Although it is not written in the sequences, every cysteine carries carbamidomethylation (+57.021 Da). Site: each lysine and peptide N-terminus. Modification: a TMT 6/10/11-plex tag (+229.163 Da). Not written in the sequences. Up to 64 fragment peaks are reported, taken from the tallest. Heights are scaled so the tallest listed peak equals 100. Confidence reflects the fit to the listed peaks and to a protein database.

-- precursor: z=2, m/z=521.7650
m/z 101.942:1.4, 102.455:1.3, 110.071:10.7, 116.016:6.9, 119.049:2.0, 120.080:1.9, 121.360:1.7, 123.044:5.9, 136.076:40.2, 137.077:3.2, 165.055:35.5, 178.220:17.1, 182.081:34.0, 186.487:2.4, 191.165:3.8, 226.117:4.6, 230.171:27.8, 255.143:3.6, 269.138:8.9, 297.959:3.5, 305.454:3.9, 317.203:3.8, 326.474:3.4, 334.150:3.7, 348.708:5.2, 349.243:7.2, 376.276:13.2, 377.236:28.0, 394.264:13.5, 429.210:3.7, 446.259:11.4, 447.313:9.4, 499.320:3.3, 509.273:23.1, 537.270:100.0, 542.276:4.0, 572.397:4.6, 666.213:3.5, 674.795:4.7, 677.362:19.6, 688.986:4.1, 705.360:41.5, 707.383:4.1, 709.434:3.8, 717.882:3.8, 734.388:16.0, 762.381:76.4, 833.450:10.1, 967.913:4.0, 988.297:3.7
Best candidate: FCPAGVY
Probability correct: 95%
Modified residues: only the fixed ones; Precursor error: -0.2 ppm; Protein match: Electron transfer flavoprotein-ubiquinone oxidoreductase, mitochondrial (Etfdh, Q921G7); Protein positions: 559-565; Species: Mus musculus; Termini: one end was not made by the enzyme; Order not shown by the fragments: P3-A4
Annotated peaks:
- imm(F), 120.080
- imm(Y), 136.076
- imm(Y) isotope, 137.077
- y1, 182.081
- int(PAG), 226.117
- whole tag, 230.171
- a1, 349.243
- b1, 377.236
- a2, 509.273
- b2, 537.270
- a4, 677.362
- b4, 705.360
- a5, 734.388
- b5, 762.381

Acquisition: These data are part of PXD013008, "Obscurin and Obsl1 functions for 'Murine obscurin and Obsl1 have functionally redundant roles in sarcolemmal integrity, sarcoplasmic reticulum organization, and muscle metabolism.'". Taxon: Mus musculus. Conditions of this sample: run type: fraction series; material: tibialis anterior muscle. Digestion: trypsin. Instrument: LTQ Orbitrap Elite; fragmentation: HCD.